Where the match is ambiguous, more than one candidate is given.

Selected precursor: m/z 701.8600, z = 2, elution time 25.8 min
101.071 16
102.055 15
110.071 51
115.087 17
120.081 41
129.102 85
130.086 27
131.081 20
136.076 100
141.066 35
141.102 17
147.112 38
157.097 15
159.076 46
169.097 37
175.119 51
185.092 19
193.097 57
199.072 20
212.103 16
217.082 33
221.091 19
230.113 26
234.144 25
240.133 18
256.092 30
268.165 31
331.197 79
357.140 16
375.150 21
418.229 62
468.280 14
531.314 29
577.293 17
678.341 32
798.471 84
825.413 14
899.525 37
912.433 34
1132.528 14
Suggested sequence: GTDTQ[Deamidated]TPAVLSPSK
Match confidence: tentative
Alternative assignments: GTDTQTPAVLSPSK as its M+1 isotope - tentative
Protein match: 28S rRNA (cytosine(4447)-C(5))-methyltransferase (NOP2, P46087); Taxon: Homo sapiens
Fragment assignments (first sequence):
y1-18	129.102
y1-17	130.086
a2	131.081
b2-18	141.066
int PA-28	141.102
y1	147.112
int SP-28	157.097
b2	159.076
int PA	169.097
int SP	185.092
int TD-18	199.072
int TD	217.082
y2	234.144
b3-18	256.092
int PAV	268.165
y3	331.197
b4-18	357.140
b4	375.150
y4	418.229
int PAVLS	468.280
y5	531.314
y8	798.471
y9	899.525

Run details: Sample: Homo sapiens. Experimental condition: material: peripheral blood mononuclear cells; treatment: untreated control; extract: nuclear proteins; method: Q Exactive LC-MS/MS. For digestion, trypsin was used. Fragmentation was carried out by HCD.